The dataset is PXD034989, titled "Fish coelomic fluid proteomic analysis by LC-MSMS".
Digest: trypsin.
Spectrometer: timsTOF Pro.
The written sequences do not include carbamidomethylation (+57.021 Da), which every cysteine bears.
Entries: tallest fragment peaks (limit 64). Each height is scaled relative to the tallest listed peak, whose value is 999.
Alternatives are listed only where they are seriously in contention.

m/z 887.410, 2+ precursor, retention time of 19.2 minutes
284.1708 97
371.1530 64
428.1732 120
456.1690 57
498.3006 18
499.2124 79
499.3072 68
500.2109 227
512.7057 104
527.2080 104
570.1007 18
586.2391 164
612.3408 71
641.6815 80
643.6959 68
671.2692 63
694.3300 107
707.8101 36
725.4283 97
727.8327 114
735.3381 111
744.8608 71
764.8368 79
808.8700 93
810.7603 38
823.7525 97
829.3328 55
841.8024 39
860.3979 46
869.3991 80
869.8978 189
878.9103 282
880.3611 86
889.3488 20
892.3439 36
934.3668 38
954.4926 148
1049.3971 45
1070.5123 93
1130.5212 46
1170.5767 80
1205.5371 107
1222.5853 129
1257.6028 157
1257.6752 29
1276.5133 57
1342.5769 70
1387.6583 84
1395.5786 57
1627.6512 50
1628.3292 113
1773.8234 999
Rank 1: ASETQSTDNDLNTLHK [confident]
PTMs: none
Intensity explained: 47%
Backbone bonds with an ion: 8 of 15
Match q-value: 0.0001
From protein: Actin-related protein 2/3 complex subunit (arpc1b, A0A8C9X2K3)
Residues: 321-336
Measured neutral mass: 1772.805 Da
Fragment ions:
y2: 284.1708
b4-H2O: 371.1530
y4: 498.3006
b5-H2O: 499.2124
b6-H2O: 586.2391
y5: 612.3408
y6: 725.4283
y13-NH3++: 735.3381
parent-NH3++: 878.9103
b9: 934.3668
y8: 954.4926
b10: 1049.3971
y10: 1170.5767
y11: 1257.6028
b12: 1276.5133
parent: 1773.8234